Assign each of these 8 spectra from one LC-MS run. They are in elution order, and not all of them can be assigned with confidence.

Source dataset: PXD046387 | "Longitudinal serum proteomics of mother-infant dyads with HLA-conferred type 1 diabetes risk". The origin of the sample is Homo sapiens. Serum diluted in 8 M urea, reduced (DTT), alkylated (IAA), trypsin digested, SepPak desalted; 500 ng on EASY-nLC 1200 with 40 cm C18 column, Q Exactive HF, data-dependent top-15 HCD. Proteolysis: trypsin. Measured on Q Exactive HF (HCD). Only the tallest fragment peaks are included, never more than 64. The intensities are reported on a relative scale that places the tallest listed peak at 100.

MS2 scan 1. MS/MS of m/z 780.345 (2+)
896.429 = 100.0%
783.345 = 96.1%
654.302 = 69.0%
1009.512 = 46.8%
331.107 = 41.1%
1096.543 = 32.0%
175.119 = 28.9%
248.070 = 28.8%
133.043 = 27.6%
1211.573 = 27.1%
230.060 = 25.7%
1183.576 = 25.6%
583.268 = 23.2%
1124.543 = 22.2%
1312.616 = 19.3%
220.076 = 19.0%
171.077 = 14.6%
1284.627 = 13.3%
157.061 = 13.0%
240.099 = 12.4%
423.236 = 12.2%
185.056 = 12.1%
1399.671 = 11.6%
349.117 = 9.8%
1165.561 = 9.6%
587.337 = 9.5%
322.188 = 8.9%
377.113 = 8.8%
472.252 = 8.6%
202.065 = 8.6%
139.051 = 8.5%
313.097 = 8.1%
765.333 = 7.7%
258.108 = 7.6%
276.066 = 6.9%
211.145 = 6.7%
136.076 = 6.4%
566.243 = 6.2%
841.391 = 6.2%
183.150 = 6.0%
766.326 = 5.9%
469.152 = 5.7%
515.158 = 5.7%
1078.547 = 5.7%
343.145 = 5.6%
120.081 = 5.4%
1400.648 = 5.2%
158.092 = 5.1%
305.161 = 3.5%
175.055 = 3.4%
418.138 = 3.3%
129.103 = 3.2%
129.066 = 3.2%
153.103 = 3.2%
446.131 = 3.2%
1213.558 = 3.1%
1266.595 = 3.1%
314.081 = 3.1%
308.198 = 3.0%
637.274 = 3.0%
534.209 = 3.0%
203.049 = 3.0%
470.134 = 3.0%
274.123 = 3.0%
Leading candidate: no peptide assigned

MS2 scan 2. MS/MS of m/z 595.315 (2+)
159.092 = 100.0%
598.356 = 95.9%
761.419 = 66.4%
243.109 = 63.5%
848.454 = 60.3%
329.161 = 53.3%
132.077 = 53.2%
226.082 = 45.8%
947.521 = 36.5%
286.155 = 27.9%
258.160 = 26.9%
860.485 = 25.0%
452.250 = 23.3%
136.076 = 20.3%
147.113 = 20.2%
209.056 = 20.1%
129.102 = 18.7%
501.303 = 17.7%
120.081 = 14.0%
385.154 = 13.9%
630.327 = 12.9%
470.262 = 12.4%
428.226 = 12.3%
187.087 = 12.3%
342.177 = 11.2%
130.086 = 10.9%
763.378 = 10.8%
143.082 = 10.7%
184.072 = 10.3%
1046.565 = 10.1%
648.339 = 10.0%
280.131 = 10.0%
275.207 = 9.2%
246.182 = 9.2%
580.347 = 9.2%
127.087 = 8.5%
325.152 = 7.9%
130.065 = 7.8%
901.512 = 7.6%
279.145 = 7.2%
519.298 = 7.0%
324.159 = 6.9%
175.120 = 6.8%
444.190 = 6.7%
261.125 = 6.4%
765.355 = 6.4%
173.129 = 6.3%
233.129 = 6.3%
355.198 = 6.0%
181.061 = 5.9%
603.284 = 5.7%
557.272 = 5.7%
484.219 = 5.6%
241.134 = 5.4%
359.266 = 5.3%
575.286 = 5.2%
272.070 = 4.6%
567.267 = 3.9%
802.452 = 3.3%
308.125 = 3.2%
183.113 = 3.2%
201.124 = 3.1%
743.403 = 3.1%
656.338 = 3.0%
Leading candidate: NQVSLT(+27.99)C(+57.02)LVK
Estimated confidence: 90%
Ions assigned:
159.092 = 100.0% [none]
598.356 = 95.9% [none]
761.419 = 66.4% [y6]
243.109 = 63.5% [b2]
848.454 = 60.3% [y7]
329.161 = 53.3% [none]
132.077 = 53.2% [none]
226.082 = 45.8% [b2-NH3]
947.521 = 36.5% [y8]
286.155 = 27.9% [none]
258.160 = 26.9% [none]
860.485 = 25.0% [none]
452.250 = 23.3% [none]
136.076 = 20.3% [none]
147.113 = 20.2% [y1]
209.056 = 20.1% [none]
129.102 = 18.7% [y1-H2O]
501.303 = 17.7% [none]
120.081 = 14.0% [none]
385.154 = 13.9% [none]
630.327 = 12.9% [y5-H2O]
470.262 = 12.4% [none]
428.226 = 12.3% [none]
187.087 = 12.3% [none]
342.177 = 11.2% [b3]
130.086 = 10.9% [y1-NH3]
763.378 = 10.8% [none]
143.082 = 10.7% [none]
184.072 = 10.3% [none]
1046.565 = 10.1% [none]
648.339 = 10.0% [y5]
280.131 = 10.0% [none]
275.207 = 9.2% [none]
246.182 = 9.2% [y2]
580.347 = 9.2% [none]
127.087 = 8.5% [none]
325.152 = 7.9% [b3-NH3]
130.065 = 7.8% [none]
901.512 = 7.6% [none]
279.145 = 7.2% [none]
519.298 = 7.0% [y4]
324.159 = 6.9% [none]
175.120 = 6.8% [none]
444.190 = 6.7% [none]
261.125 = 6.4% [none]
765.355 = 6.4% [none]
173.129 = 6.3% [none]
233.129 = 6.3% [none]
355.198 = 6.0% [none]
181.061 = 5.9% [none]
603.284 = 5.7% [none]
557.272 = 5.7% [none]
484.219 = 5.6% [none]
241.134 = 5.4% [none]
359.266 = 5.3% [y3]
575.286 = 5.2% [none]
272.070 = 4.6% [none]
567.267 = 3.9% [none]
802.452 = 3.3% [none]
308.125 = 3.2% [none]
183.113 = 3.2% [none]
201.124 = 3.1% [none]
743.403 = 3.1% [none]
656.338 = 3.0% [none]

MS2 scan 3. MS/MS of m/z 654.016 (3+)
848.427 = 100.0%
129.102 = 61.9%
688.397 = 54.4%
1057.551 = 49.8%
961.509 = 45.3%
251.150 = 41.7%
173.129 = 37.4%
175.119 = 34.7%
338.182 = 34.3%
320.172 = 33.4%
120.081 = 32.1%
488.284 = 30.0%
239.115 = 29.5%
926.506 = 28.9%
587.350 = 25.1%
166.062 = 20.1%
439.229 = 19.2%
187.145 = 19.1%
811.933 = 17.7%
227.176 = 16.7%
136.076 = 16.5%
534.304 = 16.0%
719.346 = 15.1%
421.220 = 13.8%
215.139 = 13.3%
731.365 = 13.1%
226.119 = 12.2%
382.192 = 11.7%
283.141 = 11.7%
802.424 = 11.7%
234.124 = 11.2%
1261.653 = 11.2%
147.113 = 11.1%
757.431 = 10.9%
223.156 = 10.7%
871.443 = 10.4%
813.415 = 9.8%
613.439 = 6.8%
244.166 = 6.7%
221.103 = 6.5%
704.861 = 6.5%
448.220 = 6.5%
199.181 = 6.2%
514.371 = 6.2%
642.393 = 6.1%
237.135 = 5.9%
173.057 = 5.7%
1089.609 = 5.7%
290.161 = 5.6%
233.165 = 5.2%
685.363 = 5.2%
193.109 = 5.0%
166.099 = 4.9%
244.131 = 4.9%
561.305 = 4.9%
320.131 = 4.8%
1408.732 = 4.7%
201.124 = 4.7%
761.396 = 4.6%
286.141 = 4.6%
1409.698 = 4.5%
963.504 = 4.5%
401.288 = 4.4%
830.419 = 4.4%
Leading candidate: SLHTLFGDKLC(+57.02)TVAT(+27.99)LR
Estimated confidence: 85%
Ions assigned:
848.427 = 100.0% [y7]
129.102 = 61.9% [none]
688.397 = 54.4% [y6]
1057.551 = 49.8% [none]
961.509 = 45.3% [y8]
251.150 = 41.7% [int(LH)]
173.129 = 37.4% [a2]
175.119 = 34.7% [y1]
338.182 = 34.3% [b3]
320.172 = 33.4% [b3-H2O]
120.081 = 32.1% [imm(F)]
488.284 = 30.0% [y4]
239.115 = 29.5% [int(HT)]
926.506 = 28.9% [none]
587.350 = 25.1% [y5]
166.062 = 20.1% [none]
439.229 = 19.2% [b4]
187.145 = 19.1% [int(TL-CO)]
811.933 = 17.7% [y14 2+]
227.176 = 16.7% [none]
136.076 = 16.5% [none]
534.304 = 16.0% [b5-H2O]
719.346 = 15.1% [none]
421.220 = 13.8% [b4-H2O]
215.139 = 13.3% [int(TL)]
731.365 = 13.1% [none]
226.119 = 12.2% [none]
382.192 = 11.7% [none]
283.141 = 11.7% [none]
802.424 = 11.7% [none]
234.124 = 11.2% [none]
1261.653 = 11.2% [y11]
147.113 = 11.1% [none]
757.431 = 10.9% [none]
223.156 = 10.7% [int(LH-CO)]
871.443 = 10.4% [b8]
813.415 = 9.8% [none]
613.439 = 6.8% [none]
244.166 = 6.7% [none]
221.103 = 6.5% [int(HT-H2O)]
704.861 = 6.5% [y12 2+]
448.220 = 6.5% [int(FGDK)]
199.181 = 6.2% [none]
514.371 = 6.2% [none]
642.393 = 6.1% [none]
237.135 = 5.9% [none]
173.057 = 5.7% [int(GD)]
1089.609 = 5.7% [y9]
290.161 = 5.6% [none]
233.165 = 5.2% [none]
685.363 = 5.2% [none]
193.109 = 5.0% [none]
166.099 = 4.9% [none]
244.131 = 4.9% [int(DK)]
561.305 = 4.9% [none]
320.131 = 4.8% [none]
1408.732 = 4.7% [y12]
201.124 = 4.7% [b2]
761.396 = 4.6% [y13 2+]
286.141 = 4.6% [none]
1409.698 = 4.5% [none]
963.504 = 4.5% [none]
401.288 = 4.4% [none]
830.419 = 4.4% [y7-H2O]

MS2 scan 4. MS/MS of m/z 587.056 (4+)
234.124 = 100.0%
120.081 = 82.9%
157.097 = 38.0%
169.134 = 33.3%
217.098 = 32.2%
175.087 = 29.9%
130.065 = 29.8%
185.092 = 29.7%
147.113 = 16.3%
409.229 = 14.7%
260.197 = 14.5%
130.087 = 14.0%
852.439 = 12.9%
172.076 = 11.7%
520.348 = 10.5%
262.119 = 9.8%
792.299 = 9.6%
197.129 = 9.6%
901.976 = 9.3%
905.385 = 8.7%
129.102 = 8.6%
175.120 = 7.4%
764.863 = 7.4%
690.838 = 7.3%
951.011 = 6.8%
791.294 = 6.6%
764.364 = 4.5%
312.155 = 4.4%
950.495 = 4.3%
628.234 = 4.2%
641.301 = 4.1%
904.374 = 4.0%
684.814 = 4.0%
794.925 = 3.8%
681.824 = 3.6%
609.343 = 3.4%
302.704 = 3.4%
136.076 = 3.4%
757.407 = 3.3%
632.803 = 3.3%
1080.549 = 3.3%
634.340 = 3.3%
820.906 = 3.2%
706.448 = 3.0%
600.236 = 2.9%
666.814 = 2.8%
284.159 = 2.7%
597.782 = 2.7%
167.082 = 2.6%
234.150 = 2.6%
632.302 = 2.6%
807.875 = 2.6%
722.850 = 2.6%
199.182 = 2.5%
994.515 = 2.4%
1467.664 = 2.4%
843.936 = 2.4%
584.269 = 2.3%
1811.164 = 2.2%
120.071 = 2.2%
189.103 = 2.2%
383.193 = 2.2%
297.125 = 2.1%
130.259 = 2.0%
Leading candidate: NFPSPVDAAFRQGHN(+0.98)SVFLIK
Estimated confidence: 65%
Close rivals: NFPSPVDAAFRQ(+0.98)GHNSVFLIK (20%)
Ions assigned for the first candidate:
234.124 = 100.0% [a2]
120.081 = 82.9% [imm(F)]
157.097 = 38.0% [int(PS-CO)]
169.134 = 33.3% [int(PV-CO)]
217.098 = 32.2% [none]
175.087 = 29.9% [none]
130.065 = 29.8% [none]
185.092 = 29.7% [int(PS)]
147.113 = 16.3% [y1]
409.229 = 14.7% [none]
260.197 = 14.5% [y2]
130.087 = 14.0% [y1-NH3]
852.439 = 12.9% [y15 2+]
172.076 = 11.7% [none]
520.348 = 10.5% [y4]
262.119 = 9.8% [b2]
792.299 = 9.6% [none]
197.129 = 9.6% [int(PV)]
901.976 = 9.3% [y16 2+]
905.385 = 8.7% [none]
129.102 = 8.6% [y1-H2O]
175.120 = 7.4% [none]
764.863 = 7.4% [none]
690.838 = 7.3% [none]
951.011 = 6.8% [none]
791.294 = 6.6% [none]
764.364 = 4.5% [none]
312.155 = 4.4% [int(PVD)]
950.495 = 4.3% [y17 2+]
628.234 = 4.2% [none]
641.301 = 4.1% [none]
904.374 = 4.0% [none]
684.814 = 4.0% [none]
794.925 = 3.8% [y14 2+]
681.824 = 3.6% [none]
609.343 = 3.4% [none]
302.704 = 3.4% [none]
136.076 = 3.4% [none]
757.407 = 3.3% [none]
632.803 = 3.3% [none]
1080.549 = 3.3% [none]
634.340 = 3.3% [none]
820.906 = 3.2% [none]
706.448 = 3.0% [y6]
600.236 = 2.9% [none]
666.814 = 2.8% [none]
284.159 = 2.7% [int(SPV)]
597.782 = 2.7% [none]
167.082 = 2.6% [int(PS-H2O)]
234.150 = 2.6% [none]
632.302 = 2.6% [none]
807.875 = 2.6% [none]
722.850 = 2.6% [none]
199.182 = 2.5% [none]
994.515 = 2.4% [none]
1467.664 = 2.4% [none]
843.936 = 2.4% [y15-NH3 2+]
584.269 = 2.3% [none]
1811.164 = 2.2% [none]
120.071 = 2.2% [none]
189.103 = 2.2% [none]
383.193 = 2.2% [int(PVDA)]
297.125 = 2.1% [none]
130.259 = 2.0% [none]

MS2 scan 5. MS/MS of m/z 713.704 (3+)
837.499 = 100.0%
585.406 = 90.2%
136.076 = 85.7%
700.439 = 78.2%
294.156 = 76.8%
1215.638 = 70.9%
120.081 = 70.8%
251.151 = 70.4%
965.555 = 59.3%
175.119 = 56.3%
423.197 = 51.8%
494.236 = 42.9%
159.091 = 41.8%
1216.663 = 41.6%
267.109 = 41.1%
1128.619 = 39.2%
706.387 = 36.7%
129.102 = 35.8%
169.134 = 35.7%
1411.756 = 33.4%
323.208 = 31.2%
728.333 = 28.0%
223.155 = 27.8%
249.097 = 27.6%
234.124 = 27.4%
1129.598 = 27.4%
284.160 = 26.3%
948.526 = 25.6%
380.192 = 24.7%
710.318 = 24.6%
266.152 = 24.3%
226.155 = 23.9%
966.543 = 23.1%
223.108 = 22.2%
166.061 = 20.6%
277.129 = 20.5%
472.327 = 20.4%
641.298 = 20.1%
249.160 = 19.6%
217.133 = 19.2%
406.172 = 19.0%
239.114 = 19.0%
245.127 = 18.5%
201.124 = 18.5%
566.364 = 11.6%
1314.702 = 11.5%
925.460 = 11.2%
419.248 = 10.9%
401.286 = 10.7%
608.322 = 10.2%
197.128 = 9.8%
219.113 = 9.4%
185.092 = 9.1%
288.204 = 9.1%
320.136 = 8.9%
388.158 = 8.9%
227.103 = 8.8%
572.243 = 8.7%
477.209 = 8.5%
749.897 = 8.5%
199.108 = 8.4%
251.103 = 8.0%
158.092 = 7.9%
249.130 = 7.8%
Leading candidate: (+43.01)-LHEAFSPVSYQHDLALLR
Estimated confidence: 90%
Ions assigned:
837.499 = 100.0% [y7]
585.406 = 90.2% [y5]
136.076 = 85.7% [imm(Y)]
700.439 = 78.2% [y6]
294.156 = 76.8% [b2]
1215.638 = 70.9% [y10]
120.081 = 70.8% [imm(F)]
251.151 = 70.4% [none]
965.555 = 59.3% [y8]
175.119 = 56.3% [y1]
423.197 = 51.8% [b3]
494.236 = 42.9% [b4]
159.091 = 41.8% [none]
1216.663 = 41.6% [none]
267.109 = 41.1% [int(HE)]
1128.619 = 39.2% [y9]
706.387 = 36.7% [y12 2+]
129.102 = 35.8% [a1]
169.134 = 35.7% [int(PV-CO)]
1411.756 = 33.4% [y12]
323.208 = 31.2% [none]
728.333 = 28.0% [b6]
223.155 = 27.8% [none]
249.097 = 27.6% [int(HE-H2O)]
234.124 = 27.4% [none]
1129.598 = 27.4% [none]
284.160 = 26.3% [int(SPV)]
948.526 = 25.6% [y8-NH3]
380.192 = 24.7% [none]
710.318 = 24.6% [b6-H2O]
266.152 = 24.3% [int(SPV-H2O)]
226.155 = 23.9% [none]
966.543 = 23.1% [none]
223.108 = 22.2% [int(SY-CO)]
166.061 = 20.6% [none]
277.129 = 20.5% [none]
472.327 = 20.4% [y4]
641.298 = 20.1% [b5]
249.160 = 19.6% [none]
217.133 = 19.2% [none]
406.172 = 19.0% [none]
239.114 = 19.0% [int(HE-CO)]
245.127 = 18.5% [none]
201.124 = 18.5% [none]
566.364 = 11.6% [none]
1314.702 = 11.5% [y11]
925.460 = 11.2% [none]
419.248 = 10.9% [y7 2+]
401.286 = 10.7% [y3]
608.322 = 10.2% [y10 2+]
197.128 = 9.8% [int(PV)]
219.113 = 9.4% [int(AF)]
185.092 = 9.1% [int(SP)]
288.204 = 9.1% [y2]
320.136 = 8.9% [none]
388.158 = 8.9% [none]
227.103 = 8.8% [none]
572.243 = 8.7% [none]
477.209 = 8.5% [none]
749.897 = 8.5% [y13 2+]
199.108 = 8.4% [none]
251.103 = 8.0% [int(SY)]
158.092 = 7.9% [y1-NH3]
249.130 = 7.8% [none]

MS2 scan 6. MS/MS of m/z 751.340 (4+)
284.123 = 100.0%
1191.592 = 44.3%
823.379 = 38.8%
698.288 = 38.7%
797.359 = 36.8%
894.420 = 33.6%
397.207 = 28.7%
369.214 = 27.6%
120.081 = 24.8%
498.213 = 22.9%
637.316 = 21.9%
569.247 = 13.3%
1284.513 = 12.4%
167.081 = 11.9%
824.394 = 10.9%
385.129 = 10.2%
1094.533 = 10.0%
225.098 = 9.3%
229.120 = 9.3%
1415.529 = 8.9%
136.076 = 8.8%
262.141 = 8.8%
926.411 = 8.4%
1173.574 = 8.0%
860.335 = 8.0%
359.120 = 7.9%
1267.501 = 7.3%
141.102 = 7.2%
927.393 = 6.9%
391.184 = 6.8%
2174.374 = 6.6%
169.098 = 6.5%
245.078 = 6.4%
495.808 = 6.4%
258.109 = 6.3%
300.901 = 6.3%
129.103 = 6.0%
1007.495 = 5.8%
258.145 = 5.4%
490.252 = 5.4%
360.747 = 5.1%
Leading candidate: SHC(+57.02)IAEVENDEMPADLPSLAADFVES(+27.99)K
Estimated confidence: 90%
Ions assigned:
284.123 = 100.0% [int(PAD)]
1191.592 = 44.3% [y11]
823.379 = 38.8% [y7]
698.288 = 38.7% [b6]
797.359 = 36.8% [b7]
894.420 = 33.6% [y8]
397.207 = 28.7% [int(PADL)]
369.214 = 27.6% [int(PSLA)]
120.081 = 24.8% [imm(F)]
498.213 = 22.9% [b4]
637.316 = 21.9% [y5]
569.247 = 13.3% [b5]
1284.513 = 12.4% [b11]
167.081 = 11.9% [none]
824.394 = 10.9% [none]
385.129 = 10.2% [b3]
1094.533 = 10.0% [y10]
225.098 = 9.3% [b2]
229.120 = 9.3% [int(EV)]
1415.529 = 8.9% [b12]
136.076 = 8.8% [none]
262.141 = 8.8% [y2]
926.411 = 8.4% [b8]
1173.574 = 8.0% [y11-H2O]
860.335 = 8.0% [none]
359.120 = 7.9% [int(END)]
1267.501 = 7.3% [b11-NH3]
141.102 = 7.2% [int(PA-CO)]
927.393 = 6.9% [none]
391.184 = 6.8% [y3]
2174.374 = 6.6% [none]
169.098 = 6.5% [int(PA)]
245.078 = 6.4% [int(DE)]
495.808 = 6.4% [none]
258.109 = 6.3% [int(AAD)]
300.901 = 6.3% [none]
129.103 = 6.0% [y1-H2O]
1007.495 = 5.8% [y9]
258.145 = 5.4% [none]
490.252 = 5.4% [y4]
360.747 = 5.1% [none]

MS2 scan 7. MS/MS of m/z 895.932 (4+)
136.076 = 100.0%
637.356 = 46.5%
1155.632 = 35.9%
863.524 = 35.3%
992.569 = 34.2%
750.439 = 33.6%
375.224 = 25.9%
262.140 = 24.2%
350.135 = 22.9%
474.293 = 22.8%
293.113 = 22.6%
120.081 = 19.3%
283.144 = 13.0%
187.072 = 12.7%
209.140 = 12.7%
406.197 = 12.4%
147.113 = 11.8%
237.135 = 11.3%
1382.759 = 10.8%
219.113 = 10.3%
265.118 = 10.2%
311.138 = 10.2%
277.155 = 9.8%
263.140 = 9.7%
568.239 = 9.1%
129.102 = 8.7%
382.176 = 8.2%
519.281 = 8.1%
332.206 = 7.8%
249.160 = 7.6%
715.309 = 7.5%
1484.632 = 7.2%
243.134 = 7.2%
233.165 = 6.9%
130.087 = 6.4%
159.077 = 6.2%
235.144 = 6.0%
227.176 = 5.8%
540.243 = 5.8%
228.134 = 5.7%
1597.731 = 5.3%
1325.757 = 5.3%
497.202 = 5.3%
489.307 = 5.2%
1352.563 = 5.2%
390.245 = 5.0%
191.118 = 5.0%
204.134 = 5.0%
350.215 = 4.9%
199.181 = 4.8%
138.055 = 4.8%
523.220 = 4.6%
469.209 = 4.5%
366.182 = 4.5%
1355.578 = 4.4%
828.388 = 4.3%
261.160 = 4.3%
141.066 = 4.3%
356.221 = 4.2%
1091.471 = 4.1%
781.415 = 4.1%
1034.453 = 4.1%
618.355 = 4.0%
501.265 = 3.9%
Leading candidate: GEYFAFLETYGTHYSSSGSLGGLYELIYVLDK selected as M+1
Estimated confidence: 99%
Ions assigned:
136.076 = 100.0% [imm(Y)]
637.356 = 46.5% [y5]
1155.632 = 35.9% [y9]
863.524 = 35.3% [y7]
992.569 = 34.2% [y8]
750.439 = 33.6% [y6]
375.224 = 25.9% [y3]
262.140 = 24.2% [y2]
350.135 = 22.9% [b3]
474.293 = 22.8% [y4]
293.113 = 22.6% [int(EY)]
120.081 = 19.3% [imm(F)]
283.144 = 13.0% [int(YF-CO)]
187.072 = 12.7% [b2]
209.140 = 12.7% [none]
406.197 = 12.4% [int(LYE)]
147.113 = 11.8% [y1]
237.135 = 11.3% [none]
1382.759 = 10.8% [y12]
219.113 = 10.3% [int(FA)]
265.118 = 10.2% [int(TY)]
311.138 = 10.2% [int(YF)]
277.155 = 9.8% [int(LY)]
263.140 = 9.7% [int(YV)]
568.239 = 9.1% [b5]
129.102 = 8.7% [y1-H2O]
382.176 = 8.2% [int(YFA)]
519.281 = 8.1% [int(LYEL)]
332.206 = 7.8% [none]
249.160 = 7.6% [int(LY-CO)]
715.309 = 7.5% [b6]
1484.632 = 7.2% [none]
243.134 = 7.2% [int(LE)]
233.165 = 6.9% [int(FL-CO)]
130.087 = 6.4% [y1-NH3]
159.077 = 6.2% [a2]
235.144 = 6.0% [int(YV-CO)]
227.176 = 5.8% [int(LI)]
540.243 = 5.8% [a5]
228.134 = 5.7% [int(LGG)]
1597.731 = 5.3% [none]
1325.757 = 5.3% [none]
497.202 = 5.3% [b4]
489.307 = 5.2% [int(LIYV)]
1352.563 = 5.2% [none]
390.245 = 5.0% [none]
191.118 = 5.0% [int(FA-CO)]
204.134 = 5.0% [none]
350.215 = 4.9% [none]
199.181 = 4.8% [int(LI-CO)]
138.055 = 4.8% [none]
523.220 = 4.6% [none]
469.209 = 4.5% [a4]
366.182 = 4.5% [int(FAF)]
1355.578 = 4.4% [none]
828.388 = 4.3% [b7]
261.160 = 4.3% [int(FL)]
141.066 = 4.3% [none]
356.221 = 4.2% [int(ELI)]
1091.471 = 4.1% [none]
781.415 = 4.1% [none]
1034.453 = 4.1% [none]
618.355 = 4.0% [none]
501.265 = 3.9% [none]

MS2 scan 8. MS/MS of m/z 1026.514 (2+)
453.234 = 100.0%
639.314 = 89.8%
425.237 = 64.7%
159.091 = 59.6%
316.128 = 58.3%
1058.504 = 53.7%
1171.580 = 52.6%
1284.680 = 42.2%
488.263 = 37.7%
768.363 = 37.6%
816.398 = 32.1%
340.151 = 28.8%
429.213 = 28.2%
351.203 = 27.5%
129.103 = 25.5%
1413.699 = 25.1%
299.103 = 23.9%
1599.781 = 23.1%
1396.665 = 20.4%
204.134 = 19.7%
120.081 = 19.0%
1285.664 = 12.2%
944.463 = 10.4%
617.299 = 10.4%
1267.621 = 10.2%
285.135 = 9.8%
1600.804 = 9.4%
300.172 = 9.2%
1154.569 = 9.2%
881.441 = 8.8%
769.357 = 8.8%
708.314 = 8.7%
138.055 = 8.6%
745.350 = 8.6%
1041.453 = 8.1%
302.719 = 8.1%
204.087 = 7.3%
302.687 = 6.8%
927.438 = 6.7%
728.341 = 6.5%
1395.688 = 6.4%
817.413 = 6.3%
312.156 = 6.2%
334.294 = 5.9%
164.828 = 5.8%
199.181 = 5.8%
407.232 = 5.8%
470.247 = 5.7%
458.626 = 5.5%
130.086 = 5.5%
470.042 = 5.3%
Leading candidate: (-18.01)-EDLIWELLNQAQEHFGK
Estimated confidence: 75%
Ions assigned:
453.234 = 100.0% [b4]
639.314 = 89.8% [b5]
425.237 = 64.7% [a4]
159.091 = 59.6% [imm(W)]
316.128 = 58.3% [int(WE)]
1058.504 = 53.7% [y9]
1171.580 = 52.6% [y10]
1284.680 = 42.2% [y11]
488.263 = 37.7% [y4]
768.363 = 37.6% [b6]
816.398 = 32.1% [y7]
340.151 = 28.8% [b3]
429.213 = 28.2% [int(IWE)]
351.203 = 27.5% [y3]
129.103 = 25.5% [y1-H2O]
1413.699 = 25.1% [y12]
299.103 = 23.9% [none]
1599.781 = 23.1% [y13]
1396.665 = 20.4% [y12-NH3]
204.134 = 19.7% [y2]
120.081 = 19.0% [imm(F)]
1285.664 = 12.2% [none]
944.463 = 10.4% [y8]
617.299 = 10.4% [y5]
1267.621 = 10.2% [none]
285.135 = 9.8% [int(HF)]
1600.804 = 9.4% [none]
300.172 = 9.2% [int(IW)]
1154.569 = 9.2% [y10-NH3]
881.441 = 8.8% [b7]
769.357 = 8.8% [none]
708.314 = 8.7% [none]
138.055 = 8.6% [none]
745.350 = 8.6% [none]
1041.453 = 8.1% [none]
302.719 = 8.1% [none]
204.087 = 7.3% [none]
302.687 = 6.8% [none]
927.438 = 6.7% [y8-NH3]
728.341 = 6.5% [y6-NH3]
1395.688 = 6.4% [y12-H2O]
817.413 = 6.3% [none]
312.156 = 6.2% [a3]
334.294 = 5.9% [none]
164.828 = 5.8% [none]
199.181 = 5.8% [none]
407.232 = 5.8% [none]
470.247 = 5.7% [none]
458.626 = 5.5% [none]
130.086 = 5.5% [y1-NH3]
470.042 = 5.3% [none]